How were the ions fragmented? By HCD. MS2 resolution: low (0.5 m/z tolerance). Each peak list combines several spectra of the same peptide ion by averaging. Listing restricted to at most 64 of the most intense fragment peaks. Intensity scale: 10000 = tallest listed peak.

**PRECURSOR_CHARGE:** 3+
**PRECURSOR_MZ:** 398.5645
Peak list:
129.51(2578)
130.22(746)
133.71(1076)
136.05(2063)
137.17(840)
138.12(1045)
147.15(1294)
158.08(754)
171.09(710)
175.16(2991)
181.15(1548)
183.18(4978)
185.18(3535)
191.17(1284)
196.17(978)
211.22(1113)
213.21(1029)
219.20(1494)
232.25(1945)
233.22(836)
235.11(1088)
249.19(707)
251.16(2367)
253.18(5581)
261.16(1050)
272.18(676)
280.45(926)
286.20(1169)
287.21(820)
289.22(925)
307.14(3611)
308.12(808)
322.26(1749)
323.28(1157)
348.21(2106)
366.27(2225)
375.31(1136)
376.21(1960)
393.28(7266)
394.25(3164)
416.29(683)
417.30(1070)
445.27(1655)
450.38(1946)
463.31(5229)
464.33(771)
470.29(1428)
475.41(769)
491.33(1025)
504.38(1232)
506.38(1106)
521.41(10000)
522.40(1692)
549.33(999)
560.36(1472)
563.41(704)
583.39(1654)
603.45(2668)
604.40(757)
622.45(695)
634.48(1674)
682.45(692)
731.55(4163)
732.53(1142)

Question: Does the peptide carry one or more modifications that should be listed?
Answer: No, none.

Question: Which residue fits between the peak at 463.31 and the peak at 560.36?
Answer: The separation is 97.05, consistent with proline (P) at residue mass 97.05.

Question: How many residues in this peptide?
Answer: Its length is 10 residues.

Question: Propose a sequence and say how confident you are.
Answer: PLHDPIAFRK (confidence 0.99)

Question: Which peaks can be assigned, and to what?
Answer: 130.22 = y_1-17, 147.15 = y_1, 183.18 = a_2, 211.22 = b_2, 232.25 = b_4^2+, 348.21 = b_3, 445.27 = b_4-18, 450.38 = y_3, 463.31 = b_4, 464.33 = b_4 M+1, 504.38 = y_4-17, 521.41 = y_4, 522.40 = y_4 M+1, 560.36 = b_5, 634.48 = y_5, 731.55 = y_6, 732.53 = y_6 M+1

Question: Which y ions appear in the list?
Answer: y1, y3, y4, y5 and y6.

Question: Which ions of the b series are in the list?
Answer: b2, b3, b4 and b5.

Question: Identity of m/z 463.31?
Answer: m/z 463.31 corresponds to b_4, i.e. the first 4 residues (PLHD), charge 1+.